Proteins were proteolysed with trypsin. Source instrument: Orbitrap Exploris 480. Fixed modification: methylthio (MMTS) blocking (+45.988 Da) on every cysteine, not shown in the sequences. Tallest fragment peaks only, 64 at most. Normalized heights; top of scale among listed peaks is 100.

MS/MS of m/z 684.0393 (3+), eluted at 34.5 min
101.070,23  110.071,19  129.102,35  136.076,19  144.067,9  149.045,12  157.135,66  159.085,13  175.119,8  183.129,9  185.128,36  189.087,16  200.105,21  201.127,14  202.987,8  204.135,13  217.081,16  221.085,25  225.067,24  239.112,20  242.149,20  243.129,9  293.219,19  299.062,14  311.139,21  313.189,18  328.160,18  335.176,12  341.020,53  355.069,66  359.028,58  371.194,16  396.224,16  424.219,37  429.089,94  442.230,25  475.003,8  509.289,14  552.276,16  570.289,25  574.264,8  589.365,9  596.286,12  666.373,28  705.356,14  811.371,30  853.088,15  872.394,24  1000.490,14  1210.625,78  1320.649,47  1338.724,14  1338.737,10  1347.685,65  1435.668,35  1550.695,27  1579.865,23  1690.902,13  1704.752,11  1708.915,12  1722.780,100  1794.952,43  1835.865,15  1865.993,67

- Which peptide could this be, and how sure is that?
  - ALASQLQKPIKFEYSNGR, probability 0.99

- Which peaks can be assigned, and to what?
  101.070 (imm(Q)), 136.076 (imm(Y)), 157.135 (a2), 175.119 (y1), 185.128 (b2), 596.286 (y5), 872.394 (y7), 1000.490 (y8), 1210.625 (y10), 1338.724 (y11), 1579.865 (y13), 1690.902 (y14-NH3), 1794.952 (y15), 1865.993 (y16)